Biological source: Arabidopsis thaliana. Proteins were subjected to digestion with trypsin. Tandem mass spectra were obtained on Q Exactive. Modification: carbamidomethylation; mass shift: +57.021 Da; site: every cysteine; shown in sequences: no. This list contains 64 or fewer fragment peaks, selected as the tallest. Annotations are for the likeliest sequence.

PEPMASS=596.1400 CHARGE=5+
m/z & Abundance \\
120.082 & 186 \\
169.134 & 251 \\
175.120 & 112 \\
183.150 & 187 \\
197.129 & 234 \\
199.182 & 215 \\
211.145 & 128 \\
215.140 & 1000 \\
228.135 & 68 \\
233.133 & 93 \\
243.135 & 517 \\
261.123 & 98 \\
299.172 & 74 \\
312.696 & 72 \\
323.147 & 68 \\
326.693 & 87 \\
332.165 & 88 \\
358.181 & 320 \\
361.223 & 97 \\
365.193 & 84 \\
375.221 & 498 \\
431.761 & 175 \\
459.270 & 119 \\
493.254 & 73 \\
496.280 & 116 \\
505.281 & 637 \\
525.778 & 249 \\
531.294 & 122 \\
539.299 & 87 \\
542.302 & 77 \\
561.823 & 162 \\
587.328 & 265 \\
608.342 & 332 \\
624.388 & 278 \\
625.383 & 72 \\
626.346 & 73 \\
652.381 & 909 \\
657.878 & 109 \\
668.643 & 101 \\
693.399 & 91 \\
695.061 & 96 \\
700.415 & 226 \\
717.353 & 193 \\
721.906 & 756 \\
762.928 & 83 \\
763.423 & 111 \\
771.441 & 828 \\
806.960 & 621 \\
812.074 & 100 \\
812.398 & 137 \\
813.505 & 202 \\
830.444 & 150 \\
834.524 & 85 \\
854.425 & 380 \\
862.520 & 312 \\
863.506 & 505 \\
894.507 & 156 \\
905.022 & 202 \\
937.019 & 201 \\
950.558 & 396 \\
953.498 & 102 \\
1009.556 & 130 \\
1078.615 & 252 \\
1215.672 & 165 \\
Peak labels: {"y1 +R": 175.120, "y4 +NGL": 459.270, "y5 +Q": 587.328, "y6 +I": 700.415, "y7 +L": 813.505, "y8 +H": 950.558, "y9 +Q": 1078.615, "y10 +H": 1215.672, "y10(2+)": 608.342, "y11(2+) +V": 657.878, "y12(2+) +A": 693.399, "y13(2+) +G": 721.906, "y14(2+) +V": 771.441, "y15(2+) +A": 806.960, "y16(2+) +L": 863.506, "y17(2+) +M(ox)": 937.019, "y19(3+) +PI": 695.061, "b2 +LE": 243.135, "b5(2+) +PTR": 299.172, "b8 +PSI": 894.507, "b9(2+) +P": 496.280, "b11(2+) +IM(ox)": 626.346, "y9-NH3(2+)": 531.294, "y14-NH3(2+)": 762.928, "y17-CH4SO(2+)": 905.022, "a2": 215.140, "internal IP-CO": 183.150, "internal IP": 211.145, "internal AVG": 228.135, "internal M(ox)LA": 332.165, "internal PIM(ox)": 358.181, "internal VHQ": 365.193, "internal PTRPS": 539.299, "internal PIM(ox)LA": 542.302, "internal PTRPSI": 652.381, "y14-NH3(2+) M+1": 763.423}
Assignment: LEPTRPSIPIM(ox)LAVGAVHQHLIQNGLR
Match confidence: very strong
Runners-up: none close
Elemental formula: C132H222N40O36S
Theoretical neutral mass: 2975.6491 Da
Error: +4.9 ppm
Intensity explained: 65%
Neutral mass: 2975.664 Da
Order taken from the database: L1-E2, P3-R5, P6-I8, N24-L26